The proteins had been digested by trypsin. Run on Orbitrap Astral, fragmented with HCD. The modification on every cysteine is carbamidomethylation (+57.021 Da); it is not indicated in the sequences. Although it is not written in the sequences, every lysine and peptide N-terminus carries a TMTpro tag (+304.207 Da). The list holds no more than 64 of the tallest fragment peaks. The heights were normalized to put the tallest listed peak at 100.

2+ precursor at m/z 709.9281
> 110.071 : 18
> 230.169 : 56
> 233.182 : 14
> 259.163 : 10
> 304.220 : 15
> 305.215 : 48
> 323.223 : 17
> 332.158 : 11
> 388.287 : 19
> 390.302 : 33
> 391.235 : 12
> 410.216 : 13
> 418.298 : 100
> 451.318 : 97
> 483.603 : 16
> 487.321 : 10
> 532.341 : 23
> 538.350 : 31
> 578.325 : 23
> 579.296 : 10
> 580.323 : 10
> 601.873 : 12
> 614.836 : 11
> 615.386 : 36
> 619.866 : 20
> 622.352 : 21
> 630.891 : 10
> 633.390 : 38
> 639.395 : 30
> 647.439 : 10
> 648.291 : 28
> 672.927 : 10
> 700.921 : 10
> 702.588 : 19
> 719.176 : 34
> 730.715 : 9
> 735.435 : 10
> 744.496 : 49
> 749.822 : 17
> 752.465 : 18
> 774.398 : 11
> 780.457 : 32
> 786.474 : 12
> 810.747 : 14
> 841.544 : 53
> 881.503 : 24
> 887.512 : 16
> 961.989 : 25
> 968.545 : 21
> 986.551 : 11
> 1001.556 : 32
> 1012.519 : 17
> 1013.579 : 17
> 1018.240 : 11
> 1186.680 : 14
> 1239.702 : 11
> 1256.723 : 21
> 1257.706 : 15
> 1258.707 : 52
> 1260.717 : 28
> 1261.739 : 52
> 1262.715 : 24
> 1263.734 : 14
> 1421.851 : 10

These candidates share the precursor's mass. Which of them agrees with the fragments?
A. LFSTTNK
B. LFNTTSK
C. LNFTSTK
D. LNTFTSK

D: LNTFTSK. Matched b and y ion counts: 4 for A, 8 for B, 8 for C and 12 for D.

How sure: very strong
Peak identities:
- y1, 451.318
- y2, 538.350
- y3, 639.395
- y4, 786.474
- y5, 887.512
- y6, 1001.556
- b1, 418.298
- b2, 532.341
- b3, 633.390
- b4, 780.457
- b5, 881.503
- b6, 968.545
- b3-H2O, 615.386
- a1, 390.302
- a4, 752.465
- prec-H2O 2+, 700.921
- tag ion, 305.215